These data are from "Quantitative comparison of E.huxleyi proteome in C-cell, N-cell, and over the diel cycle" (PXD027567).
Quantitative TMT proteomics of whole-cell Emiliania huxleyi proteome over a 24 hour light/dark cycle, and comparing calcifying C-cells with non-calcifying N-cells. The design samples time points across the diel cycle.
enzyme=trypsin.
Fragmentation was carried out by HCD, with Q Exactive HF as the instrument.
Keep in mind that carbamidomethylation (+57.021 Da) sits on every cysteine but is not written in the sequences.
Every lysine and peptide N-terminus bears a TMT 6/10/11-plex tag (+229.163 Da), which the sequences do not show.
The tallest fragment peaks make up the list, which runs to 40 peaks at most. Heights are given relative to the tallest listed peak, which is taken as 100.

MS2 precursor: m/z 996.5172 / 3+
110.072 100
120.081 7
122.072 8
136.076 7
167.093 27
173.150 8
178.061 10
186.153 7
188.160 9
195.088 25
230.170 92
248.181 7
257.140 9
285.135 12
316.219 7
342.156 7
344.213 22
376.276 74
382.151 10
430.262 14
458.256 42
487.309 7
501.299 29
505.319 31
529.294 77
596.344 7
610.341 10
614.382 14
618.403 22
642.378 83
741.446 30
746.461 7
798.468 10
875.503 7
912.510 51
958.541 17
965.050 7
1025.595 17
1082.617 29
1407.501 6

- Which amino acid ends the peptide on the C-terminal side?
  Residue: lysine (K).

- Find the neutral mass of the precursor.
  It is 2986.530 Da, since (m/z − 1.00728) × 3 gives that value.

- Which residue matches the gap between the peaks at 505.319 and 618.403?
  Measured gap 113.084 versus residue mass 113.084: a match to leucine or isoleucine (L/I).

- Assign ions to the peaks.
  immonium H at 110.072; immonium F at 120.081; int GH-CO at 167.093; int GH at 195.088; whole tag at 230.170; int HF-CO at 257.140; int HF at 285.135; a1 at 316.219; int GHF at 342.156; b1 at 344.213; y1 at 376.276; a2 at 430.262; b2 at 458.256; y2-H2O at 487.309; a3 at 501.299; y2 at 505.319; b3 at 529.294; b10²⁺ at 610.341; a4 at 614.382; y3 at 618.403; b4 at 642.378; b5 at 741.446; y4 at 746.461; b6 at 798.468; y5 at 875.503; b7 at 912.510; y6-CH4SO at 958.541; b8 at 1025.595; b9 at 1082.617

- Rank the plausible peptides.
  NNAIVGNIGHFDNEIQM(+15.99)EQLEK - 0.99

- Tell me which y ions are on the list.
  y1, y2, y3, y4 and y5.

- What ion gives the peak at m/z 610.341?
  You are looking at b10²⁺ at m/z 610.341, which corresponds to the first 10 residues (NNAIVGNIGH), charge 2+.

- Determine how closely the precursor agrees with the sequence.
  The deviation from the calculated m/z of 996.5147 is +2.5 ppm.